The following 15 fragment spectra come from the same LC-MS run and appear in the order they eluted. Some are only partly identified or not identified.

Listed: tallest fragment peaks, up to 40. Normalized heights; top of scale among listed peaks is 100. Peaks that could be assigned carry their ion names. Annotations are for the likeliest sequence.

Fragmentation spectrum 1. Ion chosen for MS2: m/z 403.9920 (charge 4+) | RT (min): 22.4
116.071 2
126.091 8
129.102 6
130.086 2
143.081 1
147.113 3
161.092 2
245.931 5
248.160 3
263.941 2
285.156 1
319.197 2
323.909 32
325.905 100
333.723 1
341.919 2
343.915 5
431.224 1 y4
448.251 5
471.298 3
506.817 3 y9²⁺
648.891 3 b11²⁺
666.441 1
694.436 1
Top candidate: KSKEQKALRLNINA
Estimated confidence: low, 60%

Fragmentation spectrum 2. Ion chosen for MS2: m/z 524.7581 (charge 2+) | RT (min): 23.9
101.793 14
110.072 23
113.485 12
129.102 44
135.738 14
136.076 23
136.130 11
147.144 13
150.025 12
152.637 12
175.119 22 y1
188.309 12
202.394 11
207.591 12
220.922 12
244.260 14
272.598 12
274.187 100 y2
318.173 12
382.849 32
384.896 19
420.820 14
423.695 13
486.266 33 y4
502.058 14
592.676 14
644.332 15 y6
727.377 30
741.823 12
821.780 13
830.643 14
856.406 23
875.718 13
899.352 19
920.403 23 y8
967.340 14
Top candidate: KEM(ox)GTPDVR
Estimated confidence: high, 99%
Molecular formula: C42H73N13O16S | Calculated monoisotopic mass: 1047.5019 Da | Organism: Homo sapiens

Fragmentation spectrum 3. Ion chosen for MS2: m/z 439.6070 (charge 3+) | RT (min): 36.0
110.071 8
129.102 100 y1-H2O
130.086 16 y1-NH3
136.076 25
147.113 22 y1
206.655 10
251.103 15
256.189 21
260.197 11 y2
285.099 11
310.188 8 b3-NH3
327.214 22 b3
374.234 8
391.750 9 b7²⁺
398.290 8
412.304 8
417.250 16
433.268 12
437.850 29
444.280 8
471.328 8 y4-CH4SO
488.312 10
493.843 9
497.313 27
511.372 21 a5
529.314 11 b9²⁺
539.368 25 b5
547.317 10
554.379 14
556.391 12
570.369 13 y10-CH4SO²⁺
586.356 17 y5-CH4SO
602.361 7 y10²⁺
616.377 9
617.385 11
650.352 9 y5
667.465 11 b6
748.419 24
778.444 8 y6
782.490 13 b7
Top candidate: LGRLVKDM(ox)KIK
Estimated confidence: high, 99%
Molecular formula: C58H109N17O15S | Calculated monoisotopic mass: 1315.8010 Da | Organism: Homo sapiens

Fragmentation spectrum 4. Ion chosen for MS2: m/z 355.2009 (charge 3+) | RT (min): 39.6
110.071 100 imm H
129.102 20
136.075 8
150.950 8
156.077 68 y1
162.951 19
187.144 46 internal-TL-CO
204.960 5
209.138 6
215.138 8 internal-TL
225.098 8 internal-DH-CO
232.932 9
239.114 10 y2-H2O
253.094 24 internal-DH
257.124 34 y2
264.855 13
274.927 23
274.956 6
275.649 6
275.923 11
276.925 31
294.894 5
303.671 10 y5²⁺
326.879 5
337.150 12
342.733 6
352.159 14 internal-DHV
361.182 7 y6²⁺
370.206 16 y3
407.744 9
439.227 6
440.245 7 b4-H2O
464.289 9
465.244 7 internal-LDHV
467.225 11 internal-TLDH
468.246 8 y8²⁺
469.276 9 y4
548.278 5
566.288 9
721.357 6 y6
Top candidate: KTLDHVLTH
Estimated confidence: high, 99%
Molecular formula: C47H78N14O14 | Calculated monoisotopic mass: 1062.5822 Da | Organism: Homo sapiens

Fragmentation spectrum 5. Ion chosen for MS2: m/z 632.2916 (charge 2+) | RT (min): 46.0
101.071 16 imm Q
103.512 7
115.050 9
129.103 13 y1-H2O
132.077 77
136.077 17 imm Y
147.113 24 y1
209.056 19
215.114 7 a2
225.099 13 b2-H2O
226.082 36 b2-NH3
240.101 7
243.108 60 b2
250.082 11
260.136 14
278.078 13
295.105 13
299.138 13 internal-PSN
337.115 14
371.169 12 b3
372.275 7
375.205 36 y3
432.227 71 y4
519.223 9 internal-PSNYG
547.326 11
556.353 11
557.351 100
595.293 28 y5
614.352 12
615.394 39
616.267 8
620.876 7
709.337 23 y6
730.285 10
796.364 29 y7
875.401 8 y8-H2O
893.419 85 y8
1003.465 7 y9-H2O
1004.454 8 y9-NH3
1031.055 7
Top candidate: NQQPSNYGPMK
Estimated confidence: high, 99%
Molecular formula: C53H82N16O18S | Calculated monoisotopic mass: 1262.5714 Da | Organism: Homo sapiens

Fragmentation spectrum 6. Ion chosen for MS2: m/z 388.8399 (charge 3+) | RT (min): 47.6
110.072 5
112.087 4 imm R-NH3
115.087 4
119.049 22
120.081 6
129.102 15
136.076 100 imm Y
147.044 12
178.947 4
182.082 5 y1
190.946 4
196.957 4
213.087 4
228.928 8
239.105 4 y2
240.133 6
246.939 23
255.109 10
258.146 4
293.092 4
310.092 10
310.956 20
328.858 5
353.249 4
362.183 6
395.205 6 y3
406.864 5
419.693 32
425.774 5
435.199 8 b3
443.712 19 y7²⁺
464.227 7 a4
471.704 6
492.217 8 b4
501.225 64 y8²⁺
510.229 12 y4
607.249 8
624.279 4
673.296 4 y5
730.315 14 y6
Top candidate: YDRGYDRGY
Estimated confidence: high, 99%
Molecular formula: C51H69N15O17 | Calculated monoisotopic mass: 1163.4996 Da

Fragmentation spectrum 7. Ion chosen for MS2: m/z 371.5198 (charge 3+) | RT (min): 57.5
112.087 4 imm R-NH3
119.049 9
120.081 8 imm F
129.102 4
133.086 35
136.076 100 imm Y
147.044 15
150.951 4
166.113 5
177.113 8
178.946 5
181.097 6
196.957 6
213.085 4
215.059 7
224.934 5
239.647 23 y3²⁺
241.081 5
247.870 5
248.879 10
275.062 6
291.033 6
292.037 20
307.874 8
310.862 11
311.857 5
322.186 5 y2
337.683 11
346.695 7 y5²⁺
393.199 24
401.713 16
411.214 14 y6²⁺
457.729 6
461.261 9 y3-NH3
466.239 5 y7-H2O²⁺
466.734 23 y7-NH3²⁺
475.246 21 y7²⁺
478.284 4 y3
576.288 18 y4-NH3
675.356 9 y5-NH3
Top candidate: YQEVDRRF
Estimated confidence: high, 99%
Molecular formula: C49H73N15O15 | Calculated monoisotopic mass: 1111.5411 Da | Organism: Homo sapiens

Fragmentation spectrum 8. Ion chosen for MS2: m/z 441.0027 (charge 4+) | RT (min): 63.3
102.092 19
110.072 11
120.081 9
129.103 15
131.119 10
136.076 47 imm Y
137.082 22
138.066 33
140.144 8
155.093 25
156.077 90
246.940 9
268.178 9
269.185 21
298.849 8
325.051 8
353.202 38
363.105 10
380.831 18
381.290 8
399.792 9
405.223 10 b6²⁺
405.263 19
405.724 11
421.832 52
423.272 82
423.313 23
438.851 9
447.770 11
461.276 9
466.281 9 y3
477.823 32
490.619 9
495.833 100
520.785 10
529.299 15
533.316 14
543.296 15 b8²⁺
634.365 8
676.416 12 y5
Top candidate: (pyro)-QQRKERLYPLRKY
Estimated confidence: fairly high, 90%
Molecular formula: C80H129N25O20 | Calculated monoisotopic mass: 1759.9846 Da | Organism: Homo sapiens

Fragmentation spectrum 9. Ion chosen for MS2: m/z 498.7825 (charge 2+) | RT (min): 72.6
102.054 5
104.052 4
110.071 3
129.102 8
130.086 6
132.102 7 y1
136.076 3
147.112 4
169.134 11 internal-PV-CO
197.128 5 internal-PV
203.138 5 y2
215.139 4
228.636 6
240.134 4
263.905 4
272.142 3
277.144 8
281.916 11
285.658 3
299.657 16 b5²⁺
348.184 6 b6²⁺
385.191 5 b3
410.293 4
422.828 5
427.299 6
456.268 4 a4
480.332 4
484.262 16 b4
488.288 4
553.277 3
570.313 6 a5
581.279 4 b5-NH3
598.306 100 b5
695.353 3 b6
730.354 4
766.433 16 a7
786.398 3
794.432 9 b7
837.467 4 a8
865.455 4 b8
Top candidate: NRNVNPVAL
Estimated confidence: high, 99%
Molecular formula: C42H73N15O13 | Calculated monoisotopic mass: 995.5512 Da | Organism: Homo sapiens

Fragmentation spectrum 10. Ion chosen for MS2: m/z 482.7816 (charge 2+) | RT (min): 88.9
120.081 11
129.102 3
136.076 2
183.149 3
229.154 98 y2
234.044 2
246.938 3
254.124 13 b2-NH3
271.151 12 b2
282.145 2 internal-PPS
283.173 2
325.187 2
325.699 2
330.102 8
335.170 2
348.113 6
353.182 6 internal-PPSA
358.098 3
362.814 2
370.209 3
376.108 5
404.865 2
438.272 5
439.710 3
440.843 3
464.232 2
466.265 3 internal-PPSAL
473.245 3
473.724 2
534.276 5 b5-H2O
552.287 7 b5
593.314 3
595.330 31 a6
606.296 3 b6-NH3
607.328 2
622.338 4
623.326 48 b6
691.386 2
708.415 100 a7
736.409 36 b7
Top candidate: NRPPSALPL
Estimated confidence: high, 98%
Molecular formula: C43H73N13O12 | Calculated monoisotopic mass: 963.5502 Da | Organism: Homo sapiens

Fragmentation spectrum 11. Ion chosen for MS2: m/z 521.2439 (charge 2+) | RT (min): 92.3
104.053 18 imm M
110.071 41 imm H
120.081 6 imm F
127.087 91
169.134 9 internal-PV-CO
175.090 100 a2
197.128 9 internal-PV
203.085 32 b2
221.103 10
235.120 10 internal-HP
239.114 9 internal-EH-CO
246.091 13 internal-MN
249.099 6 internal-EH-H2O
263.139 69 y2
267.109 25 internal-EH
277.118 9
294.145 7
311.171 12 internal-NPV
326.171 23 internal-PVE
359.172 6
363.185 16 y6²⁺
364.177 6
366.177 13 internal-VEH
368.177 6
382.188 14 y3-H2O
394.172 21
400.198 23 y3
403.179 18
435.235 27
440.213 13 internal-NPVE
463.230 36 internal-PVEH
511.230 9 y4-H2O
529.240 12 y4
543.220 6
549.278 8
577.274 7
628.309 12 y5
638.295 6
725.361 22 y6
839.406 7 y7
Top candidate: AMNPVEHPF
Estimated confidence: high, 99%
Molecular formula: C47H68N12O13S | Calculated monoisotopic mass: 1040.4750 Da | Organism: Homo sapiens

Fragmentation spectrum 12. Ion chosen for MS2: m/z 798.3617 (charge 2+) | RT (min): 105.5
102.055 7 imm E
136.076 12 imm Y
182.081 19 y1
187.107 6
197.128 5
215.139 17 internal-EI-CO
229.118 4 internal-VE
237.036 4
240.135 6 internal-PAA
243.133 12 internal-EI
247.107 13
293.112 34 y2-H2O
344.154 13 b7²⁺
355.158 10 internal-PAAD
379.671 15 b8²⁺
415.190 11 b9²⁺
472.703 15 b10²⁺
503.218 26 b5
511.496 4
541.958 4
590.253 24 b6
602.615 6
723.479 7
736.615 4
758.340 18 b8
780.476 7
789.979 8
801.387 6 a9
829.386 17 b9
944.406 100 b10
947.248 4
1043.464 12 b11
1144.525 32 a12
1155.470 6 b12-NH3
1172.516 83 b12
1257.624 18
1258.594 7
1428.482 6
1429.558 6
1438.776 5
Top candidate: SRGSDSPAADVEIEY
Estimated confidence: high, 99%
Molecular formula: C66H102N18O28 | Calculated monoisotopic mass: 1594.7111 Da | Organism: Homo sapiens

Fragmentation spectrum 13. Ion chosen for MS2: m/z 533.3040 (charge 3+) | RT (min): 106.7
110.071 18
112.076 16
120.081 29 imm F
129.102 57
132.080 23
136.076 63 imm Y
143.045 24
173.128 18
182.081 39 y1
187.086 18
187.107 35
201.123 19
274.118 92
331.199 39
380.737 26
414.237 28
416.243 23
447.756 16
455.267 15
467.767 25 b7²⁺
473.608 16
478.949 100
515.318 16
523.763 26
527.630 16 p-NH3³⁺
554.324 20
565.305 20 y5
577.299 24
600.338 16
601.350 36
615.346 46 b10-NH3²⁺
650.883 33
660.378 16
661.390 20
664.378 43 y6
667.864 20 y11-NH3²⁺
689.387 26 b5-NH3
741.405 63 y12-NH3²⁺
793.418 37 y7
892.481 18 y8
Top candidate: VFRRFVEVGRVAY
Estimated confidence: fairly high, 90%
Molecular formula: C75H116N22O17 | Calculated monoisotopic mass: 1596.8889 Da | Organism: Homo sapiens

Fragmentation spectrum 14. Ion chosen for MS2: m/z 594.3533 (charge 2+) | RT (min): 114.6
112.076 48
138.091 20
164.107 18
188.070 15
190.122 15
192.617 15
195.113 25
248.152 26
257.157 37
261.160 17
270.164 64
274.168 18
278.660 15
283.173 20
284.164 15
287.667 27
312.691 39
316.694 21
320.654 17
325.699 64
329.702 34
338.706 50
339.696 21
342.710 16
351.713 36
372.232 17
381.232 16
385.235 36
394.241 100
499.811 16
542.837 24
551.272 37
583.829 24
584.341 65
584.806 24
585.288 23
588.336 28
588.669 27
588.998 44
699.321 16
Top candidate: unidentified

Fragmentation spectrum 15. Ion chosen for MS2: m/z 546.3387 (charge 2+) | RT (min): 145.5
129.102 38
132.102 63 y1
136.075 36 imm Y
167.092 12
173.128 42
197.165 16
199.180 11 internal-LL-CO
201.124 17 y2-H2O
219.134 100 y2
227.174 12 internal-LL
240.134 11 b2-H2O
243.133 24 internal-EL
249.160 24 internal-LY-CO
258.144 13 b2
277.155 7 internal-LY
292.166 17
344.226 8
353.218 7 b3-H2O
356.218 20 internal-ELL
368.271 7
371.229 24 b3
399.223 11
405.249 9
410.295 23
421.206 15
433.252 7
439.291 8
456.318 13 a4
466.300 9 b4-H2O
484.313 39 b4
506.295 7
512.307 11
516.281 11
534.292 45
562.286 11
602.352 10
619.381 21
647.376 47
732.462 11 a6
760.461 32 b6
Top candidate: KELLLYLSL
Estimated confidence: medium, 70%
Could also be: IYKELLISL [very low, 25%]
More than one sequence is compatible with the scan.

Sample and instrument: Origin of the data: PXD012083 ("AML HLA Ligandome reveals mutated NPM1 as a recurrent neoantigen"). Species of origin: Homo sapiens. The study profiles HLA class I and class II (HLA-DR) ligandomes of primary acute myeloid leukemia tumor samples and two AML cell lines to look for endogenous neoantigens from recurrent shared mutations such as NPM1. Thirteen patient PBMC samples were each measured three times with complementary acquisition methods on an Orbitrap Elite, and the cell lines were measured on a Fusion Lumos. Recorded for this sample: material: peripheral blood mononuclear cells; clinical group: acute myeloid leukemia; extract: HLA-bound peptides (immunoprecipitation). Data were acquired on peptides that had not been treated with a protease. Fragmented using HCD.